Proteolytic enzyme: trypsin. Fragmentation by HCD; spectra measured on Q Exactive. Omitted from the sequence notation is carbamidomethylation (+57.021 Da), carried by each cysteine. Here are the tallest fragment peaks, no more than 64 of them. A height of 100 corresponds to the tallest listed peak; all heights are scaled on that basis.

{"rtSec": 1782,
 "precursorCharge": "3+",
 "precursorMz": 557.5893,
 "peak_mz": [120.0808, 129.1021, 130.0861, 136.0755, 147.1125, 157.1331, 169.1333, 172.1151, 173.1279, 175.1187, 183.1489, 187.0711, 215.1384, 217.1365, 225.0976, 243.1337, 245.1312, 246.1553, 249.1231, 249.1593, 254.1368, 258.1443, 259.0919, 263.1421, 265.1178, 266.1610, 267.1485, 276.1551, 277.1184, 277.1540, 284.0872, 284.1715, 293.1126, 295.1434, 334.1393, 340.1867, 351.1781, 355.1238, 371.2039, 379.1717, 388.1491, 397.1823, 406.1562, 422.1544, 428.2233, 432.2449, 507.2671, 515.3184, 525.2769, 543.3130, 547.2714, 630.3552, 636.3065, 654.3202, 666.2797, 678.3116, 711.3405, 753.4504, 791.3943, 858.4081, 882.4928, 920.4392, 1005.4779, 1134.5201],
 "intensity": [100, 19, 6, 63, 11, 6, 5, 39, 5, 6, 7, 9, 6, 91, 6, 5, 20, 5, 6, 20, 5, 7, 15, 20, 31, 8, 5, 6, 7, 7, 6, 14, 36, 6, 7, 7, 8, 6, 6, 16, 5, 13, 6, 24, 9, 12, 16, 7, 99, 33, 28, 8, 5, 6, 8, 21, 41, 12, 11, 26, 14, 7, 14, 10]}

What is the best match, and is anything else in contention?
{"MLYEEFFGEPGSHK": 0.99}

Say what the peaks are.
  120.0808 immonium F
  525.2769 y5+
  217.1365 a2+
  136.0755 immonium Y
  711.3405 y7+
  293.1126 YE internal
  265.1178 YE-CO internal
  858.4081 y8+
  422.1544 YEE internal
  249.1593 LY-CO internal
  245.1312 b2+
  263.1421 y5++
  129.1021 y1-H2O+
  379.1717 PGSH internal
  507.2671 y5-H2O+
  259.0919 EE internal
  1005.4779 y9+
  284.1715 y2+
  147.1125 y1+
  1134.5201 y10+
  428.2233 y4+
  187.0711 GE internal
  266.1610 y2-H2O+
  666.2797 b5+
  277.1540 LY internal
  334.1393 FGE internal
  277.1184 EF internal
  130.0861 y1-NH3+
  225.0976 SH internal
  654.3202 y6+
  371.2039 y3+
  249.1231 EF-CO internal
  295.1434 FF internal
  254.1368 y5-H2O++
  636.3065 y6-H2O+
  267.1485 FF-CO internal

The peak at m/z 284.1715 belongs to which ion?
The signal at m/z 284.1715 corresponds to y2+, namely the last 2 residues (HK), charge 1+.